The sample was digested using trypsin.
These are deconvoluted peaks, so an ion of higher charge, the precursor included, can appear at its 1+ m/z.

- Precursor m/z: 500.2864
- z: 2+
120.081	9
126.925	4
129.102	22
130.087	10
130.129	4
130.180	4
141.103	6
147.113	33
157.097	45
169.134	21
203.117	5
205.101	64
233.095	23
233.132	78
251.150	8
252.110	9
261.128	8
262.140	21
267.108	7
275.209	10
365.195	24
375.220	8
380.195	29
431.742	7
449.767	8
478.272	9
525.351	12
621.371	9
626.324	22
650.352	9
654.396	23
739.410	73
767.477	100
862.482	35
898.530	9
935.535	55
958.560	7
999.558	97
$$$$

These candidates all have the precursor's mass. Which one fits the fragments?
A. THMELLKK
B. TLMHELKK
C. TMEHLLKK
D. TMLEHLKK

Pick D, TMLEHLKK. b and y ions matched: 4 for A, 5 for B, 6 for C and 8 for D.

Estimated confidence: firm
Identified fragments: 129.102 y1-H2O+ | 130.087 y1-NH3+ | 147.113 y1+ | 205.101 a2+ | 233.095 b2+ | 275.209 y2+ | 380.195 int. LEH | 449.767 y7++ | 525.351 y4+ | 654.396 y5+ | 767.477 y6+ | 898.530 y7+